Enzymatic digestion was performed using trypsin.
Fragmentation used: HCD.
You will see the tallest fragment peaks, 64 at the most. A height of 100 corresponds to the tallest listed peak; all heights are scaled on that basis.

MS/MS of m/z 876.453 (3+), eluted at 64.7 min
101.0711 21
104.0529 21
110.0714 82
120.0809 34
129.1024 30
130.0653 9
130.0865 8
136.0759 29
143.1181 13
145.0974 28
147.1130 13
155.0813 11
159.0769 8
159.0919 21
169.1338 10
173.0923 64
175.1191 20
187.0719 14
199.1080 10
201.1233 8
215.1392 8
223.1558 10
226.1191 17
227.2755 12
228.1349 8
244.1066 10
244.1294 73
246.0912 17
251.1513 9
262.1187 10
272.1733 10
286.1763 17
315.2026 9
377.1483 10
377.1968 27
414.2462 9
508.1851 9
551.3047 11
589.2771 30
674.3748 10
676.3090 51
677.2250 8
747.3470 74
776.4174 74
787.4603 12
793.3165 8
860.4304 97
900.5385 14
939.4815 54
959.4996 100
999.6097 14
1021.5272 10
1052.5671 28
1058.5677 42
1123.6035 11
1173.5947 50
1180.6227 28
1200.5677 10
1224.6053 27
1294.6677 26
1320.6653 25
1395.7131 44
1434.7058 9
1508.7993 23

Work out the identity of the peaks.
175.1191 -> y1 +R | 272.1733 -> y2 +P | 414.2462 -> y4 +AA | 551.3047 -> y5 +H | 776.4174 -> y7 +PQ | 939.4815 -> y8 +Y | 1052.5671 -> y9 +I | 1123.6035 -> y10 +A | 1180.6227 -> y11 +G | 1294.6677 -> y12 +N | 1395.7131 -> y13 +T | 1508.7993 -> y14 +L | 1021.5272 -> y19 2+ | 173.0923 -> b2 +TA | 244.1294 -> b3 +A | 155.0813 -> b2-H2O | 226.1191 -> b3-H2O | 145.0974 -> a2 | 215.1392 -> internal TL | 228.1349 -> internal AVG | 244.1066 -> internal GW | 377.1968 -> internal HAAP | 101.0711 -> immonium Q | 110.0714 -> immonium H | 120.0809 -> immonium F | 136.0759 -> immonium Y | 159.0919 -> immonium W

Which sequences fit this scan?
TAAVGWFGDTLLTNGAIYPQHAAPR
Probability: 99%

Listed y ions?
y1, y2, y4, y5, y7, y8, y9, y10, y11, y12, y13, y14 and y19.

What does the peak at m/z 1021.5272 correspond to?
Assignment for m/z 1021.5272: y19 2+, i.e. the last 19 residues (FGDTLLTNGAIYPQHAAPR), charge 2+.

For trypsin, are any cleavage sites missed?
There are none.

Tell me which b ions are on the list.
b2 and b3.